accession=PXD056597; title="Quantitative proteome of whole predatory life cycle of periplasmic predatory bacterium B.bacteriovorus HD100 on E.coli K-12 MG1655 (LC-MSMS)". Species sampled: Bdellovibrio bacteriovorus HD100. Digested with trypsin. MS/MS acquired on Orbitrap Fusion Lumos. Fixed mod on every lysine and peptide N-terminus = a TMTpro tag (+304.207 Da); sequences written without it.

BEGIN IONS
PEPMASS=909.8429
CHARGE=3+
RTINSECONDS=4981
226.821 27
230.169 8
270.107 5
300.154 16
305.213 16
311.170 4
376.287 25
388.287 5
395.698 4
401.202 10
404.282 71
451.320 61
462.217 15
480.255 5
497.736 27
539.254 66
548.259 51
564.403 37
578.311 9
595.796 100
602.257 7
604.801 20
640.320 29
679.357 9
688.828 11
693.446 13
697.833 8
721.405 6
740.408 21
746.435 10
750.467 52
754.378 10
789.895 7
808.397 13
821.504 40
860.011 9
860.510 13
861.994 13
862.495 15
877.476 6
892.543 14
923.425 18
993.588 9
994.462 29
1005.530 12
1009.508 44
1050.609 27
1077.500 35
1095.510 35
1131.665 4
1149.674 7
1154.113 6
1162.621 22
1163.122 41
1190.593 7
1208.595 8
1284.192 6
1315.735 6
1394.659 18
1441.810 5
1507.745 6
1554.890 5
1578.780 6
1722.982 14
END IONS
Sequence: VPTGSMQPALKPGDFIFASR
Estimated probability: 90%
Elemental formula: C112[13C]14H201N27[15N]4O33S | Calculated monoisotopic mass: 2726.5075 Da | Matched intensity: 30% | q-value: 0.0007 | Species: Bdellovibrio bacteriovorus | Observed mass: 2726.507 Da
Fragment ions: 270.11 int(PGD), 305.21 whole tag, 376.29 a1, 404.28 b1, 480.26 y4, 602.26 int(PTGSMQ), 721.41 y10++, 740.41 y6, 746.44 b5, 860.01 b11++, 860.51 b11++ isotope, 861.99 y13++, 862.50 y13++ isotope, 877.48 b6, 1005.53 b7, 1009.51 y9, 1154.11 y19-NH3++, 1162.62 y19++, 1163.12 y19++ isotope, 1441.81 y10, 1554.89 y11, 1722.98 y13